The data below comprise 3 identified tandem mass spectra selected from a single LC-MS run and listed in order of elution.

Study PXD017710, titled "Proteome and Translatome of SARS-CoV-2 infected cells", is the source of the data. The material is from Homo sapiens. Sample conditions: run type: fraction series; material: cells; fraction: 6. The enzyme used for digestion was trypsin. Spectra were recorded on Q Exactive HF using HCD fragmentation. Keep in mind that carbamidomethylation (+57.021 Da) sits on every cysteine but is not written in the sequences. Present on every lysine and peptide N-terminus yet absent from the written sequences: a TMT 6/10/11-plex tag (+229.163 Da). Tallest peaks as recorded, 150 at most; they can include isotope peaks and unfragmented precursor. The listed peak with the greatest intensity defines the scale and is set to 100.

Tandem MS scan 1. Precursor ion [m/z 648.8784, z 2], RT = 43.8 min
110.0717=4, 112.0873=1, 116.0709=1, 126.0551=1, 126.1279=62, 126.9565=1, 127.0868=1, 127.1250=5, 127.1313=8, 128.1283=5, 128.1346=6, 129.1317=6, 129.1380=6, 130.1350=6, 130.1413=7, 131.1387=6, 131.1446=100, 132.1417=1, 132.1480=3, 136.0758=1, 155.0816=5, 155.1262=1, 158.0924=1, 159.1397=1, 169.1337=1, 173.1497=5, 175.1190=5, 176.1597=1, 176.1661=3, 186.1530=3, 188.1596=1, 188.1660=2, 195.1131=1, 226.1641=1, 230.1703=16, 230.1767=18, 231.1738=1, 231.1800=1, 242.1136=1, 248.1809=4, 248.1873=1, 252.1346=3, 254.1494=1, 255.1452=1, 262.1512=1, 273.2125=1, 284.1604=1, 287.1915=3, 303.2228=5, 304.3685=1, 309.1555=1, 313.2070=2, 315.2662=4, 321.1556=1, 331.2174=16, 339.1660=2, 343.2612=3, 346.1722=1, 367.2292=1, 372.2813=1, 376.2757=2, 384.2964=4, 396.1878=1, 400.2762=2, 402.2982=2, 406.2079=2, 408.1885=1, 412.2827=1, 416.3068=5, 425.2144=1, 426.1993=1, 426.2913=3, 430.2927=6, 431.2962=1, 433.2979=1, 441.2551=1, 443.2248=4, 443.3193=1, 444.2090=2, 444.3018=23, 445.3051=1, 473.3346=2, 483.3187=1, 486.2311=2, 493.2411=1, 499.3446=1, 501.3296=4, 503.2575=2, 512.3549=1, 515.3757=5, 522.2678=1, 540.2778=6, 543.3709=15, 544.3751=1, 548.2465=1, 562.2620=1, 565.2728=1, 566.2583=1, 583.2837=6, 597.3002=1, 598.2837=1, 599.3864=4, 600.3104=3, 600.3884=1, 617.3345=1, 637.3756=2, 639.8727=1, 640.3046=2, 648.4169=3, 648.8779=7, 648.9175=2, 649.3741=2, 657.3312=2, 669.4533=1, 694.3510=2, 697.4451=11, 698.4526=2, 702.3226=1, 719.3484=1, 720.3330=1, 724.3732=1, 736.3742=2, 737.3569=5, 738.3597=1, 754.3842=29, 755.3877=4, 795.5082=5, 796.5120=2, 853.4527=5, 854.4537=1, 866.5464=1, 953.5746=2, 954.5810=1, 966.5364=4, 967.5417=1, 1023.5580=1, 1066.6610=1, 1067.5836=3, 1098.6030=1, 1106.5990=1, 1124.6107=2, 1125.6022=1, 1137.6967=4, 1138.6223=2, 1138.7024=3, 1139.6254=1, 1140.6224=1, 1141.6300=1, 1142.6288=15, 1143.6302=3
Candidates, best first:
1) TLVPGPPGSSR (0.99)
Explained intensity: 71%
Bond coverage: 9 of 10
Source protein: Peptidyl-prolyl cis-trans isomerase FKBP8 (FKBP8, Q14318)
Location: 106-116
Precursor neutral mass: 1295.742 Da
Assignments: 131.1446 -> tag reporter, 126.1279 -> tag reporter, 754.3842 -> y8, 444.3018 -> b2, 230.1703 -> tag ion, 331.2174 -> b1, 543.3709 -> b3, 697.4451 -> b5, 127.1313 -> tag reporter, 648.8779 -> p++, 130.1413 -> tag reporter, 583.2837 -> y6-NH3, 129.1380 -> tag reporter, 128.1346 -> tag reporter, 130.1350 -> tag reporter, 129.1317 -> tag reporter, 131.1387 -> tag reporter, 416.3068 -> a2, 303.2228 -> a1, 737.3569 -> y8-NH3, 175.1190 -> y1, 128.1283 -> tag reporter, 155.0816 -> int PG, 127.1250 -> tag reporter, 515.3757 -> a3, 853.4527 -> y9, 966.5364 -> y10, 755.3877 -> y8 13C, 132.1480 -> tag reporter 13C, 426.2913 -> b2-H2O, 600.3104 -> y6, 252.1346 -> y5++, 657.3312 -> y7, 698.4526 -> b5 13C, 736.3742 -> y8-H2O, 640.3046 -> y7-NH3, 649.3741 -> p++ 13C, 406.2079 -> y4, 503.2575 -> y5, 486.2311 -> y5-NH3, 339.1660 -> int PPGS, 262.1512 -> y2, 445.3051 -> b2 13C, 158.0924 -> y1-NH3, 639.8727 -> p-H2O++, 127.0868 -> int PG-CO, 112.0873 -> R-NH3 immonium, 738.3597 -> y8-NH3 13C, 967.5417 -> y10 13C, 231.1738 -> tag ion 13C, 544.3751 -> b3 13C, 242.1136 -> int PGS, 669.4533 -> a5, 493.2411 -> int PGPPGS, 132.1417 -> tag reporter 13C, 195.1131 -> int PP, 426.1993 -> int PPGSS, 854.4537 -> y9 13C, 309.1555 -> int GPPG, 254.1494 -> int VPG

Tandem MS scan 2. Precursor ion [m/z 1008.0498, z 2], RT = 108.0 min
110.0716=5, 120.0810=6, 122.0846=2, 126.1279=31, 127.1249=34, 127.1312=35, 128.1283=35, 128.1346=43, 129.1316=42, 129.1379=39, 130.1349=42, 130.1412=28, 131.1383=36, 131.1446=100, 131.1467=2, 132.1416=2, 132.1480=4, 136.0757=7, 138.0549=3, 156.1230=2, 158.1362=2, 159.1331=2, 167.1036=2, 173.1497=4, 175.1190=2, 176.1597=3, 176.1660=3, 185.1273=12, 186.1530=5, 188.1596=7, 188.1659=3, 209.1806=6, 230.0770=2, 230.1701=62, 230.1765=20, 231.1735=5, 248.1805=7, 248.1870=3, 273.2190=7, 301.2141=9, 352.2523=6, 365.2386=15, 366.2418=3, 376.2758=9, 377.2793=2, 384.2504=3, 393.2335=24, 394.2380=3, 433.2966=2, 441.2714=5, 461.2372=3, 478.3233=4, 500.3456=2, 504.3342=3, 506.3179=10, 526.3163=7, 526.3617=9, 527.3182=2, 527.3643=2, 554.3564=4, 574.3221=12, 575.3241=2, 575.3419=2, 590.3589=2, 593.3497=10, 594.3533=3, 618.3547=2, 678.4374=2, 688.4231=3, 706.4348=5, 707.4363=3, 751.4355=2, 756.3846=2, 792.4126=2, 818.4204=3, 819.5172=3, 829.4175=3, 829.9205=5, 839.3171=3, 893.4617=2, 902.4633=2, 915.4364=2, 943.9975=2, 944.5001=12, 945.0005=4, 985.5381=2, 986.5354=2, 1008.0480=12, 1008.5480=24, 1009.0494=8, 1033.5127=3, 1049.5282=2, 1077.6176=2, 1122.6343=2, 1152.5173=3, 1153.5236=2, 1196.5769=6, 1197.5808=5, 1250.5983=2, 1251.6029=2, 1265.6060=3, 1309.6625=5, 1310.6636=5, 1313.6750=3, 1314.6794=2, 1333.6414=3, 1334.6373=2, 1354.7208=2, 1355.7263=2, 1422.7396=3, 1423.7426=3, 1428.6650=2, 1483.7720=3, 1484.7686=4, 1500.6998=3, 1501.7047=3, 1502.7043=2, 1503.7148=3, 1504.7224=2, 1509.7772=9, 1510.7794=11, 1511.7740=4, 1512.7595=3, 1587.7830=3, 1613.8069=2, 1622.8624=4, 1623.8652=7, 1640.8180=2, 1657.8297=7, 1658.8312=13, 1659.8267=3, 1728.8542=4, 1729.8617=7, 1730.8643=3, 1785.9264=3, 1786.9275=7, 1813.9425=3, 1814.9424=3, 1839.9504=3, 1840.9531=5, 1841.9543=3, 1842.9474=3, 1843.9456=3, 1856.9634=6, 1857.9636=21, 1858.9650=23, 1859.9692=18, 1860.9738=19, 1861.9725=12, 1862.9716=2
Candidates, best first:
1) YISLIYTNYEAGK and a sodium ion in place of a proton (+21.982 Da), position not fixed by the fragments (0.90)
Source protein: Glutathione S-transferase P (GSTP1, P09211)
Location: 104-116
Precursor neutral mass: 2014.085 Da
Assignments: 131.1446 -> tag reporter, 230.1701 -> tag ion, 128.1346 -> tag reporter, 129.1316 -> tag reporter, 130.1349 -> tag reporter, 129.1379 -> tag reporter, 131.1383 -> tag reporter, 127.1312 -> tag reporter, 128.1283 -> tag reporter, 127.1249 -> tag reporter, 126.1279 -> tag reporter, 130.1412 -> tag reporter, 393.2335 -> b1, 1008.5480 -> p++ 13C, 365.2386 -> a1, 1008.0480 -> p++, 1510.7794 -> y11 13C, 506.3179 -> b2, 593.3497 -> b3, 1509.7772 -> y11, 376.2758 -> y1, 1009.0494 -> p++ 13C2, 1623.8652 -> y12 13C, 136.0757 -> Y immonium, 1196.5769 -> y8, 1197.5808 -> y8 13C, 706.4348 -> b4, 231.1735 -> tag ion 13C, 1309.6625 -> y9, 1310.6636 -> y9 13C, 1622.8624 -> y12, 1511.7740 -> y11 13C2, 478.3233 -> a2, 132.1480 -> tag reporter 13C, 819.5172 -> b5, 594.3533 -> b3 13C, 394.2380 -> b1 13C, 504.3342 -> y3, 1423.7426 -> y10 13C, 688.4231 -> b4-H2O, 707.4363 -> b4 13C, 1422.7396 -> y10, 818.4204 -> y5, 366.2418 -> a1 13C, 1033.5127 -> y7, 678.4374 -> a4, 132.1416 -> tag reporter 13C, 433.2966 -> y2, 915.4364 -> y6-NH3, 575.3419 -> b3-H2O, 131.1467 -> tag reporter, 377.2793 -> y1 13C

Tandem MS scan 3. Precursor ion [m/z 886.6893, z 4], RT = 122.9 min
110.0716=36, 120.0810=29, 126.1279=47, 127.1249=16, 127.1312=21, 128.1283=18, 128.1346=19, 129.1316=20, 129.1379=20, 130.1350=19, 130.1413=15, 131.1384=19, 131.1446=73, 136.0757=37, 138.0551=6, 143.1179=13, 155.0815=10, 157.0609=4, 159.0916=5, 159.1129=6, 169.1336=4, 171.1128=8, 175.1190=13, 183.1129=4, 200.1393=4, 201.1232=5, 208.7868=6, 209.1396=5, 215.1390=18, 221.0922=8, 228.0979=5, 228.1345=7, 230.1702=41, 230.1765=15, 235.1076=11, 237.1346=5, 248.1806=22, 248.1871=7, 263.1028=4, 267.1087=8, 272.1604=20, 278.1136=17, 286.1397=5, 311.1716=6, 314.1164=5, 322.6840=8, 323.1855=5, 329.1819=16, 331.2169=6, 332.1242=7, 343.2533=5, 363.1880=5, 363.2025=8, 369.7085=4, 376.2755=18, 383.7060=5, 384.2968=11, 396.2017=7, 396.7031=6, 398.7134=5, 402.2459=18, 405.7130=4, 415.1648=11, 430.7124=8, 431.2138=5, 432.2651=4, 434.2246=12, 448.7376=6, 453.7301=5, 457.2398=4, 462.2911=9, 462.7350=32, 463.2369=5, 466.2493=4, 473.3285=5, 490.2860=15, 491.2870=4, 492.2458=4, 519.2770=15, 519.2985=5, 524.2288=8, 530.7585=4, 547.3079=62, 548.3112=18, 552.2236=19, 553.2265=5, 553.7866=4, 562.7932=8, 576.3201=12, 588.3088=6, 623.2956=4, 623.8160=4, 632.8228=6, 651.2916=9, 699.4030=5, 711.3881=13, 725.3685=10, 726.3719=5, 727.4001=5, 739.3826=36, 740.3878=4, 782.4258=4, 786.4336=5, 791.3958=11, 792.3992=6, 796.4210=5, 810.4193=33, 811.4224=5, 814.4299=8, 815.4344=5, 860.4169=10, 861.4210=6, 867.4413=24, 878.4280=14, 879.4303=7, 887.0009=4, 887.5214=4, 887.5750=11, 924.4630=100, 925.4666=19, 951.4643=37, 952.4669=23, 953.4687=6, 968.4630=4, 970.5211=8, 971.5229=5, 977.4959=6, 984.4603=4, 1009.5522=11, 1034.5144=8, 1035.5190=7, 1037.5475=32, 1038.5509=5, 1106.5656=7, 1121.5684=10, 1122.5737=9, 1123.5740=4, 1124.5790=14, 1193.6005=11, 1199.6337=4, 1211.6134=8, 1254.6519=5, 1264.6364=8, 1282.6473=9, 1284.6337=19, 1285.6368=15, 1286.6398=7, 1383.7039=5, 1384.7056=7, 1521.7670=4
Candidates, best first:
1) PYGPM(ox)SVGLDFSLPGMEHVYGIPEHADNLR (0.90)
Explained intensity: 49%
Bond coverage: 14 of 29
Source protein: Neutral alpha-glucosidase AB (GANAB, Q14697)
Location: 238-267
Precursor neutral mass: 3542.728 Da
Assignments: 131.1446 -> tag reporter, 547.3079 -> b3, 126.1279 -> tag reporter, 230.1702 -> tag ion, 136.0757 -> Y immonium, 951.4643 -> y8, 110.0716 -> H immonium, 120.0810 -> F immonium, 952.4669 -> y8 13C, 127.1312 -> tag reporter, 129.1379 -> tag reporter, 129.1316 -> tag reporter, 130.1350 -> tag reporter, 128.1346 -> tag reporter, 552.2236 -> int PGMEH, 1284.6337 -> y11, 131.1384 -> tag reporter, 128.1283 -> tag reporter, 402.2459 -> y3, 548.3112 -> b3 13C, 127.1249 -> tag reporter, 490.2860 -> b2, 1285.6368 -> y11 13C, 130.1413 -> tag reporter, 878.4280 -> b6, 175.1190 -> y1, 791.3958 -> b5, 415.1648 -> int PGME, 725.3685 -> y6, 1121.5684 -> y10, 860.4169 -> b6-H2O, 651.2916 -> int PGMEHV, 1122.5737 -> y10 13C, 462.2911 -> a2, 814.4299 -> b6-CH4SO, 970.5211 -> b8-CH4SO, 1034.5144 -> b8, 879.4303 -> b6 13C, 1384.7056 -> y12 13C, 1286.6398 -> y11 13C2, 1035.5190 -> b8 13C, 861.4210 -> b6-H2O 13C, 953.4687 -> y8 13C2, 792.3992 -> b5 13C, 588.3088 -> y5, 977.4959 -> b7, 286.1397 -> int GLD, 1383.7039 -> y12, 363.1880 -> y6++, 726.3719 -> y6 13C, 727.4001 -> b5-CH4SO, 553.2265 -> int PGMEH 13C, 815.4344 -> b6-CH4SO 13C, 971.5229 -> b8-CH4SO 13C, 1123.5740 -> y10 13C2, 491.2870 -> b2 13C